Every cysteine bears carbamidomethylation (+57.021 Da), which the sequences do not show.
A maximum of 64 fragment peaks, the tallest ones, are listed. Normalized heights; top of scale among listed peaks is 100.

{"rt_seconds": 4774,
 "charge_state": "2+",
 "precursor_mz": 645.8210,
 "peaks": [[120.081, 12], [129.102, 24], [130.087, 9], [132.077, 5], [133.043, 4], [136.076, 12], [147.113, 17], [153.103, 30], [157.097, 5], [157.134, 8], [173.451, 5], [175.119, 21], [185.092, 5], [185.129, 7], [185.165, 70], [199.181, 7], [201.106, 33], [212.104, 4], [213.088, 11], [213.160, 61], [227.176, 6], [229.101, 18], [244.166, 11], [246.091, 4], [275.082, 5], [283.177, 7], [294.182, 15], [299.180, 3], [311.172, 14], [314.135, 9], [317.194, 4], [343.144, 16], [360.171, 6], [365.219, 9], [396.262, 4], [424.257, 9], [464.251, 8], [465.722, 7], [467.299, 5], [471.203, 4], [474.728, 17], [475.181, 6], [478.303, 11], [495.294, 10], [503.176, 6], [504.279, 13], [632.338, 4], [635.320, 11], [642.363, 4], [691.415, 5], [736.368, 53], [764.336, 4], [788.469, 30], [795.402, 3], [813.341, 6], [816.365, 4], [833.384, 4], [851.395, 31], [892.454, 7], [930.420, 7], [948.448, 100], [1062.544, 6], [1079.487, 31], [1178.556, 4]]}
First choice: PMNCPGGVLAFK
Posterior probability: 99%
Monoisotopic mass: 1289.6260 Da
Error: +1.1 ppm
Explained intensity: 30%
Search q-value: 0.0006
From protein: Threonine--tRNA ligase (thrS, Q8RFS6)
Taxon: Fusobacterium nucleatum
Observed mass: 1289.627 Da
Order not fixed by the main ion series: P1-M2, G6-V8
What each peak is:
mz,ion
147.113,y1
294.182,y2
365.219,y3
478.303,y4
691.415,y7
788.469,y8
1062.544,y10
229.101,b2
343.144,b3
503.176,b4
813.341,b8
129.102,y1-H2O
130.087,y1-NH3
201.106,a2
475.181,a4
212.104,internal PGG
311.172,internal PGGV
424.257,internal PGGVL
495.294,internal PGGVLA
120.081,imm(F)
133.043,imm(C(cam))

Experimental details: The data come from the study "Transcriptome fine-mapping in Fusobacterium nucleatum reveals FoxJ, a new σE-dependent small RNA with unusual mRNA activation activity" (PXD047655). The sample is from Fusobacterium nucleatum subsp. nucleatum ATCC 23726. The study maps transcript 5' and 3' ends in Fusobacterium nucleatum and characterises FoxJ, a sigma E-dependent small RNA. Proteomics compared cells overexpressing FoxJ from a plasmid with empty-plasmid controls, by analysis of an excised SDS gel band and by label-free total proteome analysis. Recorded for this sample: strain: ATCC 23726; material: cells; genome: NZ_CP028109.1. Enzyme: trypsin. The fragmentation method was HCD, and the measurements were made on Orbitrap Fusion.